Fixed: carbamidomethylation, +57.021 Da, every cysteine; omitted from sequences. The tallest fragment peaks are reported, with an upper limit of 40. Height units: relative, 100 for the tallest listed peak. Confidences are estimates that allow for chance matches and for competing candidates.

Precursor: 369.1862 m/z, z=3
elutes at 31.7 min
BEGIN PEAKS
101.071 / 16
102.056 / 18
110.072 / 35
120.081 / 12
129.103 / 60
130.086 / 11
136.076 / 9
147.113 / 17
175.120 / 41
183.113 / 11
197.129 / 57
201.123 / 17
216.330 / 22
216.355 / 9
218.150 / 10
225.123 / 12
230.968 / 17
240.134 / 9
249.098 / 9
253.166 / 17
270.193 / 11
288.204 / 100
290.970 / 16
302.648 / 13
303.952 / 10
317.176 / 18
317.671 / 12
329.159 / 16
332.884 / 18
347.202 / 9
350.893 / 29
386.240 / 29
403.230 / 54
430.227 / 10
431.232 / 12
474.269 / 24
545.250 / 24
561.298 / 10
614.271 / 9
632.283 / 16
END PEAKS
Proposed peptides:
1. LRCDSADLR (99%)
Modified residues: only the fixed ones | Formula: C43H76N16O16S | Monoisotopic mass: 1104.5346 Da | Error: +2.0 ppm | Intensity explained: 37% | Backbone bonds with an ion: 7 of 8 | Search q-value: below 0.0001 | Protein: Bcl-2-associated transcription factor 1 (Bclaf1, Q8K019) | Species: Mus musculus | Residues whose order the peaks leave open: L1-R2
Fragment assignments:
BEGIN PEAKS
101.071 / 16 (unknown)
102.056 / 18 (unknown)
110.072 / 35 (unknown)
120.081 / 12 (unknown)
129.103 / 60 (unknown)
130.086 / 11 (unknown)
136.076 / 9 (unknown)
147.113 / 17 (unknown)
175.120 / 41 (y1)
183.113 / 11 (unknown)
197.129 / 57 (unknown)
201.123 / 17 (unknown)
216.330 / 22 (unknown)
216.355 / 9 (unknown)
218.150 / 10 (unknown)
225.123 / 12 (unknown)
230.968 / 17 (unknown)
240.134 / 9 (unknown)
249.098 / 9 (unknown)
253.166 / 17 (b2-NH3)
270.193 / 11 (b2)
288.204 / 100 (y2)
290.970 / 16 (unknown)
302.648 / 13 (unknown)
303.952 / 10 (unknown)
317.176 / 18 (unknown)
317.671 / 12 (unknown)
329.159 / 16 (unknown)
332.884 / 18 (unknown)
347.202 / 9 (unknown)
350.893 / 29 (unknown)
386.240 / 29 (unknown)
403.230 / 54 (y3)
430.227 / 10 (b3)
431.232 / 12 (unknown)
474.269 / 24 (y4)
545.250 / 24 (b4)
561.298 / 10 (y5)
614.271 / 9 (b5-H2O)
632.283 / 16 (b5)
END PEAKS

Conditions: Origin (species): Mus musculus. Sample details: genotype: wild type; health: healthy. enzyme=trypsin. Precursors were fragmented using HCD; instrument: Q Exactive HF-X.